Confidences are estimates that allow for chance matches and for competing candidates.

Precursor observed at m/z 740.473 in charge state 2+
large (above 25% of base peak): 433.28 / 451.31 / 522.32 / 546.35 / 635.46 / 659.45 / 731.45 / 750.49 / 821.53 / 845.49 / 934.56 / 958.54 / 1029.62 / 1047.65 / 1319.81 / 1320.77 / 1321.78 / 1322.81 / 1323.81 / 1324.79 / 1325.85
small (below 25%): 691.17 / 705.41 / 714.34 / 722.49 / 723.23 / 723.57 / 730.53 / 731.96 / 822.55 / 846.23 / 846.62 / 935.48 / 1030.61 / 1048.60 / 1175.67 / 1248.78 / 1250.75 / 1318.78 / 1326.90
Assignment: (+304.21)-QLIADIAK(+304.21), 0.99
Modifications: a TMTpro tag on the N-terminus and a TMTpro tag on K8; Matched intensity: 62%; Bond coverage: 7 of 7; Source protein: Putative DNA-binding protein (KY5_3491, A0A291Q9Y5); Precursor neutral mass: 1478.931 Da; Order not fixed by the main ion series: none
Matched peaks: b1 = 433.28, y1 = 451.31, y2 = 522.32, b2 = 546.35, y3 = 635.46, b3 = 659.45, b4 = 730.53, p-H2O²⁺ = 731.45, y4 = 750.49, y5 = 821.53, y5 iso1 = 822.55, b5 = 845.49, y6 = 934.56, y6 iso1 = 935.48, b6 = 958.54, b7 = 1029.62, y7 = 1047.65, y7 iso1 = 1048.60

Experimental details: Taxonomy: Streptomyces formicae. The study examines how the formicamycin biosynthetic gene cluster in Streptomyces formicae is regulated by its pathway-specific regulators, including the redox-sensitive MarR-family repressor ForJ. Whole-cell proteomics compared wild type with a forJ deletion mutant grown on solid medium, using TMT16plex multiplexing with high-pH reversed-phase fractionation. Experimental condition: material: whole-cell biomass; medium: SFM agar; time: 5 days growth. Digested with trypsin. Data were collected with CID fragmentation on Orbitrap Eclipse. Low-resolution MS/MS; allow 0.5 m/z on fragment masses.